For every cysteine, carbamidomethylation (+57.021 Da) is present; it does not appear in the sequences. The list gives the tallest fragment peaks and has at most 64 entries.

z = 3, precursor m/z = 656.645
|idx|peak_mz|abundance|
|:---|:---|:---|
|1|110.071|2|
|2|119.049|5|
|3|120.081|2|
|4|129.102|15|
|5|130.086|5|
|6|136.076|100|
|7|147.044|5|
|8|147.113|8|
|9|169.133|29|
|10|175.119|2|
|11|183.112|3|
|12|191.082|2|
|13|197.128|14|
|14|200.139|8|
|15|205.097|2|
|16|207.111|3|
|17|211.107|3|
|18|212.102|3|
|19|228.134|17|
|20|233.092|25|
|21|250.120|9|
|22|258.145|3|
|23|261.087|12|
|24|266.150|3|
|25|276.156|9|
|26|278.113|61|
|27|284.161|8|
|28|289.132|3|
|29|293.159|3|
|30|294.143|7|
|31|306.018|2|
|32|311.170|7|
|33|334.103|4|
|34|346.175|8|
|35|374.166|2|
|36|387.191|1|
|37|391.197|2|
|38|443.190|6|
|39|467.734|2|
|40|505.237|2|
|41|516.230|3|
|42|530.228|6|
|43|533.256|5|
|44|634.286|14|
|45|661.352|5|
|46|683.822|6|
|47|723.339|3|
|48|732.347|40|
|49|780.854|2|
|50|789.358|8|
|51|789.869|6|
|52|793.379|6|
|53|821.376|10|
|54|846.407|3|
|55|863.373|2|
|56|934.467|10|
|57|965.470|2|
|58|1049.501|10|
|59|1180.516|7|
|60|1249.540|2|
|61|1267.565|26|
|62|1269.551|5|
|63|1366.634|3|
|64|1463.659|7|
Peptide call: YNINPVSMDICKQEEK
Reliability: very strong
Alternatives: none
Modifications: only the fixed ones | Elemental formula: C83H134N22O29S2 | Calculated mass: 1966.9128 Da | Organism: Homo sapiens
What each peak is: y1-H2O at 129.10, y1-NH3 at 130.09, Imm-Y at 136.08, y1 at 147.11, internal PV-CO at 169.13, internal PV at 197.13, internal NI-CO at 200.14, internal NP at 212.10, internal NI at 228.13, a2 at 250.12, y2-H2O at 258.15, b2-NH3 at 261.09, internal PVS-H2O at 266.15, y2 at 276.16, b2 at 278.11, internal PVS at 284.16, internal CK at 289.13, internal NPV at 311.17, y3-H2O at 387.19, b3 at 391.20, y7^2+ at 467.73, b4 at 505.24, y4-NH3 at 516.23, internal PVSMD at 530.23, y4 at 533.26, y10^2+ at 634.29, y5 at 661.35, y11^2+ at 683.82, y12-H2O^2+ at 723.34, y12^2+ at 732.35, y13-NH3^2+ at 780.85, y6 at 821.38, y7 at 934.47, y8 at 1049.50, y10 at 1267.57, y11 at 1366.63

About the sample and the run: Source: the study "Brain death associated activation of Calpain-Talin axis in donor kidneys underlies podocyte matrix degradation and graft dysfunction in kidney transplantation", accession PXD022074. Species of origin: Homo sapiens. Digestion protease: trypsin. Note that the instrument was Q Exactive HF.